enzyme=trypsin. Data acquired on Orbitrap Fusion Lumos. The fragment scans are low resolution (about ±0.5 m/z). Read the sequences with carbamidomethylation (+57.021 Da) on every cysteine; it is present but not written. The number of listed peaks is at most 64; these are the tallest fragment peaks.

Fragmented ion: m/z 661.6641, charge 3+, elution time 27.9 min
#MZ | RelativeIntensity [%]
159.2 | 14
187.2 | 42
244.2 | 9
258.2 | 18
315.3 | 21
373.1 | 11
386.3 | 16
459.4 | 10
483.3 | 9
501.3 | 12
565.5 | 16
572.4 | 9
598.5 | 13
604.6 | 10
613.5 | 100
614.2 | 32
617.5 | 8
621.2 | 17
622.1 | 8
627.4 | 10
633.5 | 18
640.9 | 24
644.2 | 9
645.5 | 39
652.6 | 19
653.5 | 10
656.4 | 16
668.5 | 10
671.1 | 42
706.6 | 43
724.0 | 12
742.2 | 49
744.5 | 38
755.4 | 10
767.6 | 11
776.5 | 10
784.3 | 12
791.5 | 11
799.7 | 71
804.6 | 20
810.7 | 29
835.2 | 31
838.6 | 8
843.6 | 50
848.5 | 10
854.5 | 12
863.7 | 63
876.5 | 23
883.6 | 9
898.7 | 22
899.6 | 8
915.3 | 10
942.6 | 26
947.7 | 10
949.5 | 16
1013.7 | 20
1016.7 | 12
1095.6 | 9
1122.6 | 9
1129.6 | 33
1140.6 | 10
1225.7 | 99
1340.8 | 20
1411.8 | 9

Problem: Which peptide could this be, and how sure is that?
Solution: DAAGADAADPDAVVVGEGVRK
Chance of being right: 0.99

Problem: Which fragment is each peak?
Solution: 459.4 [y4], 645.5 [y6], 744.5 [y7], 843.6 [y8], 942.6 [y9], 1013.7 [y10], 1225.7 [y12], 613.5 [y12++], 1340.8 [y13], 671.1 [y13++], 1411.8 [y14], 706.6 [y14++], 742.2 [y15++], 799.7 [y16++], 835.2 [y17++], 863.7 [y18++], 187.2 [b2], 258.2 [b3], 315.3 [b4], 386.3 [b5], 501.3 [b6], 572.4 [b7], 1140.6 [b13], 791.5 [b18++], 627.4 [y6-H2O], 854.5 [y18-H2O++], 483.3 [b6-H2O], 159.2 [a2]

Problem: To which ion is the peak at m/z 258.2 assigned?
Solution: m/z 258.2 is identified as b3, representing the first 3 residues (DAA), charge 1+.